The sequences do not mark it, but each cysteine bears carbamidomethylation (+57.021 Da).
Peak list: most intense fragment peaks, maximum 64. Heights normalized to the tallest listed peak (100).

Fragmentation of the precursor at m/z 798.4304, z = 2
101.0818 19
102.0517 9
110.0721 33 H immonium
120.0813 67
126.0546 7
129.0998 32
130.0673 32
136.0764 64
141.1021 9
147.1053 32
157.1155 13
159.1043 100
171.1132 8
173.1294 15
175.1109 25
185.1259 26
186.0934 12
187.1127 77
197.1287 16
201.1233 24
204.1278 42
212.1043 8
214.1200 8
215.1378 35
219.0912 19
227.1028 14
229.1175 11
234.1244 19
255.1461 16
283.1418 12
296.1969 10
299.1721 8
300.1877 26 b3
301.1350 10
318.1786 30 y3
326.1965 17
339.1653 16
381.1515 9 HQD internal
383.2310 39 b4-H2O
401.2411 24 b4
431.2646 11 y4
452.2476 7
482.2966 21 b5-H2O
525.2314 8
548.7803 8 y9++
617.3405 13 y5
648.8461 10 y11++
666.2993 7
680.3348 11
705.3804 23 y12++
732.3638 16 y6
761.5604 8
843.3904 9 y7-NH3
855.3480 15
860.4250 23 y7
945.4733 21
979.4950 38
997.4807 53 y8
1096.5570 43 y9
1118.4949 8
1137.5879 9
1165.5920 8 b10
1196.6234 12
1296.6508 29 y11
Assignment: SVLTVVHQDWLNGK
Probability correct: 0.99
Modified residues: none
Monoisotopic mass: 1594.8467 Da
From protein: Immunoglobulin heavy constant gamma 2 (IGHG2, P01859)
Location: 183-196
Observed mass: 1594.846 Da
Cleavage: one end was not made by the enzyme
Order not fixed by the main ion series: S1-V2, N12-K14

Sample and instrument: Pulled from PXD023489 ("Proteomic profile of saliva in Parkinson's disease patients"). Source organism: Homo sapiens. Saliva in urea buffer, reduced with TCEP, alkylated with IAA, SP3 bead cleanup, trypsin/Lys-C digestion; nanoAcquity BEH C18 nanoLC (160 min gradient) coupled to Q Exactive, data-dependent top-12, label-free. Experimental condition: material: saliva. Proteins were cut into peptides with trypsin. MS/MS acquired on Q Exactive.